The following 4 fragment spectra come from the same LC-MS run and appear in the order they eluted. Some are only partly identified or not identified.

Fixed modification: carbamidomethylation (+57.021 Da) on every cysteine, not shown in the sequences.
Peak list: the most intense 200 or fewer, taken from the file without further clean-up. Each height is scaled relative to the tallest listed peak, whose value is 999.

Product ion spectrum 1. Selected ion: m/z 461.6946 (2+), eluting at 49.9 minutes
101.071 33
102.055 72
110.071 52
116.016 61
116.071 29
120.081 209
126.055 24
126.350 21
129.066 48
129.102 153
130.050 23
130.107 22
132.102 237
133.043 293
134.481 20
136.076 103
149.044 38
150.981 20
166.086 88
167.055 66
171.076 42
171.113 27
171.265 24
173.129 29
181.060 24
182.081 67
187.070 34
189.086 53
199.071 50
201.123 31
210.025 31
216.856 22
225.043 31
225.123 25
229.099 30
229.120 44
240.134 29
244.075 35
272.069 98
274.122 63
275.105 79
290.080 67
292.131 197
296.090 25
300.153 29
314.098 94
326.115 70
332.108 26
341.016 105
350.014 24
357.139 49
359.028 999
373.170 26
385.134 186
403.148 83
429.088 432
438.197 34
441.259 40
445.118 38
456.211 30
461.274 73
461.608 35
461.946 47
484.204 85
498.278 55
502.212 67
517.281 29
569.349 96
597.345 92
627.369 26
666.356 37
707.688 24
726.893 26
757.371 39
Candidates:
#1 ESDAVECL, 95%
Precursor mass error: -0.3 ppm | Backbone bonds with an ion: 5 of 7
Peak identities: 102.06 -> a1; 132.10 -> y1; 133.04 -> imm(C(cam)); 189.09 -> a2; 199.07 -> b2-H2O; 274.12 -> y2-H2O; 292.13 -> y2; 300.15 -> int AVE; 314.10 -> b3-H2O; 332.11 -> b3; 373.17 -> int SDAV; 385.13 -> b4-H2O; 403.15 -> b4; 484.20 -> b5-H2O; 502.21 -> b5

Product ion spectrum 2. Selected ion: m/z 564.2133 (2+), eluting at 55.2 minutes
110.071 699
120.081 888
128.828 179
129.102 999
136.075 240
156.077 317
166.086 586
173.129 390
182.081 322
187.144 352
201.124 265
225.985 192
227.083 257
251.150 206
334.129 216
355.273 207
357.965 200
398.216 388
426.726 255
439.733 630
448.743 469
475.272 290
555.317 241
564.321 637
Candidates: no peptide assigned

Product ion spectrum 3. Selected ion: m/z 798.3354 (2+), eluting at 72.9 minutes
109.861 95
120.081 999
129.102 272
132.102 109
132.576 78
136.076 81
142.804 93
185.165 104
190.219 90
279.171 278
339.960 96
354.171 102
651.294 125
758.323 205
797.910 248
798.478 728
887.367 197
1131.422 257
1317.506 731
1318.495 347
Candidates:
#1 LDRDEEEEDADFL, 90%
Precursor mass error: -4.5 ppm | Backbone bonds with an ion: 5 of 12
Peak identities: 120.08 -> imm(F); 132.10 -> y1; 279.17 -> y2; 758.32 -> b6; 887.37 -> b7; 1131.42 -> b9; 1317.51 -> b11

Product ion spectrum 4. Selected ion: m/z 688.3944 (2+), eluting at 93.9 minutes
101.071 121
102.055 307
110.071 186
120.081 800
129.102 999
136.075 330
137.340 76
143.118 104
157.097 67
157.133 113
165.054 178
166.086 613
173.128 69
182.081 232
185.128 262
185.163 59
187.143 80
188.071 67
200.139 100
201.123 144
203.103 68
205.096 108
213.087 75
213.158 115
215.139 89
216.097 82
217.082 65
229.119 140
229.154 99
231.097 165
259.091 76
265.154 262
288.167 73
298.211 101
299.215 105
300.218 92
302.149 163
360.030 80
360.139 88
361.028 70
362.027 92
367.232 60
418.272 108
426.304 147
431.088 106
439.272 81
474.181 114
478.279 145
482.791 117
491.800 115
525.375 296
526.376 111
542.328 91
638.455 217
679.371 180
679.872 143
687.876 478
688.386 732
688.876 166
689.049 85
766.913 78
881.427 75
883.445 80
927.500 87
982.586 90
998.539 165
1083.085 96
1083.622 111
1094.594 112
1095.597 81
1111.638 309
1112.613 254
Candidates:
#1 LAKLVINTEEVF, 98%
Precursor mass error: -1.2 ppm | Backbone bonds with an ion: 7 of 11
Peak identities: 102.06 -> imm(E); 120.08 -> imm(F); 157.13 -> a2; 166.09 -> y1; 185.13 -> b2; 265.15 -> y2; 360.14 -> int TEE; 418.27 -> b8-H2O²⁺; 426.30 -> b4; 474.18 -> int NTEE; 482.79 -> b9-H2O²⁺; 491.80 -> b9²⁺; 525.38 -> b5; 526.38 -> b5 13C; 638.46 -> b6; 982.59 -> b9; 1111.64 -> b10

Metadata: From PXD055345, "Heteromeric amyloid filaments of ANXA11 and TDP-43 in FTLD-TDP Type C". Organism(s): Homo sapiens. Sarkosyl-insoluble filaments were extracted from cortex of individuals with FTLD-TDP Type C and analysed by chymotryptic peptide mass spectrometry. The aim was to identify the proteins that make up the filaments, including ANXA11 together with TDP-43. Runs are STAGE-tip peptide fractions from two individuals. Recorded for this sample: material: prefrontal cortex, sarkosyl-insoluble filament extract; clinical group: FTLD-TDP type C; extract: sarkosyl-insoluble, chymotrypsin digest; fraction: 5. The peptides result from digestion with chymotrypsin. MS2 spectra: HCD, acquired on Q Exactive Plus.